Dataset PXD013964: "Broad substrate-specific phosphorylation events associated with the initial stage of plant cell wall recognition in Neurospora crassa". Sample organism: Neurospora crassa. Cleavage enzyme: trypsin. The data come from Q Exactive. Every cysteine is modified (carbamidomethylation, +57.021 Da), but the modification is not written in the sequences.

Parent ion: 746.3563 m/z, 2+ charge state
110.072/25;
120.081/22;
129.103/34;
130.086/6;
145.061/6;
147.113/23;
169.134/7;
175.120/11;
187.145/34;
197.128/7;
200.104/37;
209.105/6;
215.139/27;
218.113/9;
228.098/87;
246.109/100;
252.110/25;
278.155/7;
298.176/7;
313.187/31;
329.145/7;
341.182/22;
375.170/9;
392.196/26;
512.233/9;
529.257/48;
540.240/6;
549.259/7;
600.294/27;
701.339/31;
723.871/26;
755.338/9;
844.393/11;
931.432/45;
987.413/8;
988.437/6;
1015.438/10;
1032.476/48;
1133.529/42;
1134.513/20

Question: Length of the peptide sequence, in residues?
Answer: It contains 14 residues.

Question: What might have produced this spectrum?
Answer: SGTLTTSE(me)TAHNMK (confidence 0.90)

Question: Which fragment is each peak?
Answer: 147.113: y1 | 278.155: y2 | 392.196: y3 | 529.257: y4 | 600.294: y5 | 701.339: y6 | 844.393: y7 | 931.432: y8 | 1032.476: y9 | 1133.529: y10 | 145.061: b2 | 246.109: b3 | 129.103: y1-18 | 130.086: y1-17 | 375.170: y3-17 | 512.233: y4-17 | 228.098: b3-18 | 341.182: b4-18 | 218.113: a3 | 187.145: TL-28 internal | 197.128: TL-18 internal | 209.105: AH internal | 215.139: TL internal | 252.110: HN internal | 110.072: imm H

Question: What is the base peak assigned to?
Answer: m/z 246.109 is assigned as b3, that is, the first 3 residues (SGT), charge 1+.

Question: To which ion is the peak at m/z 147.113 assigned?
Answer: m/z 147.113, ion y1, the last residue (K), charge 1+.

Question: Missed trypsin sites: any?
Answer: The peptide contains none.